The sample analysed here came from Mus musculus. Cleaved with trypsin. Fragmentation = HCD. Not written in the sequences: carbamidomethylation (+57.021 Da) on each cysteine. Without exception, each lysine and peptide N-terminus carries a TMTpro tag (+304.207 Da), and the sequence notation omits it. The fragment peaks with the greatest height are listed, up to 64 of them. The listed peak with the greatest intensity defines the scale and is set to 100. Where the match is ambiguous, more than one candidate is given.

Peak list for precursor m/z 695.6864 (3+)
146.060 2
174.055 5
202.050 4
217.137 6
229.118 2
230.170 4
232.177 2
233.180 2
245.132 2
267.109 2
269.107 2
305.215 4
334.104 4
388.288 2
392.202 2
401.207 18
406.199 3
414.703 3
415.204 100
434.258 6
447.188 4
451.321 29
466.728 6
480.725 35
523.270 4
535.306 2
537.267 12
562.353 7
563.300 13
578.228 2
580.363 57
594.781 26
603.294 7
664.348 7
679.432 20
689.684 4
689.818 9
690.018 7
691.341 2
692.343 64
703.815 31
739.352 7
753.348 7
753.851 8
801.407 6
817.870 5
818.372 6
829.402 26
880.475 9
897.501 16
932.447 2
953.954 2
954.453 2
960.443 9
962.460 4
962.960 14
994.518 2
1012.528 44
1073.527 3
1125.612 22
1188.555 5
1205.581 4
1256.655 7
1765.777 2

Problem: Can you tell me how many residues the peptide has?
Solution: 11 amino acid residues.

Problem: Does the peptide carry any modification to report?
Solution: Yes (dioxidation on W8).

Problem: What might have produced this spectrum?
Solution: EEEHMIDW[Dioxidation]VEK
Assignment confidence: fairly high

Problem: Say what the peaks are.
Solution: internal MI-CO at 217.137; internal ID at 229.118; internal MI at 245.132; internal EH at 267.109; internal HM at 269.107; whole tag at 305.215; internal DW[Dioxidation] at 334.104; b4-H2O(2+) at 406.199; b4(2+) at 415.204; b1 at 434.258; internal IDW[Dioxidation] at 447.188; y1 at 451.321; b5(2+) at 480.725; a2 at 535.306; b6(2+) at 537.267; y2-H2O at 562.353; b2 at 563.300; internal MIDW[Dioxidation] at 578.228; y2 at 580.363; b7(2+) at 594.781; a3 at 664.348; y3 at 679.432; precursor-H2O(3+) at 689.684; precursor-NH3(3+) at 690.018; b3 at 692.343; b8(2+) at 703.815; b9(2+) at 753.348; b9(2+) 13C at 753.851; a4 at 801.407; b10(2+) at 817.870; b10(2+) 13C at 818.372; b4 at 829.402; y4-NH3 at 880.475; y4 at 897.501; a5 at 932.447; b5 at 960.443; y5-H2O at 994.518; y5 at 1012.528; b6 at 1073.527; y6 at 1125.612; b7 at 1188.555; y7 at 1256.655

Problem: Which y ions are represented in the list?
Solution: y1, y2, y3, y4, y5, y6 and y7.

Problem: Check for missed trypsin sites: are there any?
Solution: No site was missed.

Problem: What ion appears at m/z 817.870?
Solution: At m/z 817.870: b10(2+), corresponding to the first 10 residues (EEEHMIDWVE), charge 2+.

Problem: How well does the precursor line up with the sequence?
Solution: Computed m/z 695.6867, giving -0.4 ppm error.